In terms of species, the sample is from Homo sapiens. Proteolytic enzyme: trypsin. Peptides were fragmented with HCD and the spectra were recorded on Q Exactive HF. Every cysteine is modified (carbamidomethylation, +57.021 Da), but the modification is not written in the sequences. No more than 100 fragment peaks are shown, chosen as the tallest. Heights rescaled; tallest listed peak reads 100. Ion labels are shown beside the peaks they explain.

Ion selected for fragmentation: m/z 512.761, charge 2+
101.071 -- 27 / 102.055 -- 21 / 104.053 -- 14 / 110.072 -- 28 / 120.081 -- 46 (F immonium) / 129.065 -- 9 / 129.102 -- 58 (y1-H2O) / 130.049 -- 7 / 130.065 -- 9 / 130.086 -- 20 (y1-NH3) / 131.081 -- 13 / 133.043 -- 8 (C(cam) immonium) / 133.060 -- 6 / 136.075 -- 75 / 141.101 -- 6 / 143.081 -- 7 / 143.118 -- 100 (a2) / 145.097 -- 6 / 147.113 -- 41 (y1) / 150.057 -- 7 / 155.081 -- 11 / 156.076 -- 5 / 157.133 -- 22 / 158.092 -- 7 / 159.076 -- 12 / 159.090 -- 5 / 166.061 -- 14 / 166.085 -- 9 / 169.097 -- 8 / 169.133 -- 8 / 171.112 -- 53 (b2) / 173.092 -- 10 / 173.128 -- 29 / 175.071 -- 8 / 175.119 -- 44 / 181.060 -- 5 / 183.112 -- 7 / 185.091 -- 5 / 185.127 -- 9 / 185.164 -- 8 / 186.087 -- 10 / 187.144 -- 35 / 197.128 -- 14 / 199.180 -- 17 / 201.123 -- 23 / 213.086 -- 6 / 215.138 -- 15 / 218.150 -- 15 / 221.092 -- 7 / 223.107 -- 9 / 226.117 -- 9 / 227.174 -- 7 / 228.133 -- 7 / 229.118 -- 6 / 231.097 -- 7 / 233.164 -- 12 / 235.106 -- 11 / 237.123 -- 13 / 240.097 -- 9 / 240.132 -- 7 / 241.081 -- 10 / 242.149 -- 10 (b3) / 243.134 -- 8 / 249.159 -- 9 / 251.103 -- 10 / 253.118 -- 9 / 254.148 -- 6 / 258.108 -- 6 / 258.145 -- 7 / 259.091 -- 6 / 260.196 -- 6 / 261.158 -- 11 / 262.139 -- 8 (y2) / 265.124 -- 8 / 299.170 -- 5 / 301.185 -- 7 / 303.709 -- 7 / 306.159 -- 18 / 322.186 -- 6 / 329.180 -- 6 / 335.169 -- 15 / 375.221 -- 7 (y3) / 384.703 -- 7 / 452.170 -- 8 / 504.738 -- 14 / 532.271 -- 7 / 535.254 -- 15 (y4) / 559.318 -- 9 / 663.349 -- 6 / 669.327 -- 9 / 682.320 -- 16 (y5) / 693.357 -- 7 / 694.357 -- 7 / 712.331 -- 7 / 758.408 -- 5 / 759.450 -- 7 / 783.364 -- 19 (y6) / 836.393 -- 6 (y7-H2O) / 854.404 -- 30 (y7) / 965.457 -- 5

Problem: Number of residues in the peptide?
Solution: It has 9 residues.

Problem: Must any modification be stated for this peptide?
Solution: No modifications to list.

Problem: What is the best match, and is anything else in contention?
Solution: GLATFCLDK [very strong, 99%]

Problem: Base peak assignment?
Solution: That peak, m/z 143.118, is a2: the first 2 residues (GL), charge 1+, minus CO.

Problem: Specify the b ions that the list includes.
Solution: b2 and b3.